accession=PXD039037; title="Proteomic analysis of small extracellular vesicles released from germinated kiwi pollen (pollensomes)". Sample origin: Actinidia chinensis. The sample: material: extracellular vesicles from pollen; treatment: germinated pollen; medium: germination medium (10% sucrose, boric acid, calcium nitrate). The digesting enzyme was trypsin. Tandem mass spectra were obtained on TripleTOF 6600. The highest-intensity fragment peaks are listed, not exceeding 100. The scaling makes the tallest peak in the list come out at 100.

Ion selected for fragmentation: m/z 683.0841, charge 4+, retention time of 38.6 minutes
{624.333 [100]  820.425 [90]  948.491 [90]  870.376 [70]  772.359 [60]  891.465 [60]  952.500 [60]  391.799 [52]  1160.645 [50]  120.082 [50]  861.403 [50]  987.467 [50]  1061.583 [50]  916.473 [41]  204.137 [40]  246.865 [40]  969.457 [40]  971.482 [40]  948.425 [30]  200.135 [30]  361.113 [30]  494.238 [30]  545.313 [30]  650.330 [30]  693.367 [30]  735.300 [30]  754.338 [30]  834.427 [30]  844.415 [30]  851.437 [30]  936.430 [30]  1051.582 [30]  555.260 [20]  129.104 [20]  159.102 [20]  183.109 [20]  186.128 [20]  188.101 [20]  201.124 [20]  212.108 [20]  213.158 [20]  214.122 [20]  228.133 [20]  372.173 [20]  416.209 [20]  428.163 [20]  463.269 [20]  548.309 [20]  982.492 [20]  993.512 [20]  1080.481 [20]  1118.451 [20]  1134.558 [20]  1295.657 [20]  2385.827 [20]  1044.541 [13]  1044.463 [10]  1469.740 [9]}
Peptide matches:
1. ISSVNAMSALC(+57.02)EATGADVTQVSYAVGK [0.60]
2. another sequence or form [0.40]
Neutral mass: 2728.307 Da
Labelled peaks:
* 129.104 = y(1)-H2O
* 183.109 = b(2)-H2O
* 201.124 = b(2)
* 204.137 = y(2)
* 228.133 = int. AVG
* 624.333 = y(6)
* 772.359 = b(8)-H2O
* 834.427 = y(8)-NH3
* 861.403 = b(9)
* 952.500 = y(9)
* 1051.582 = y(10)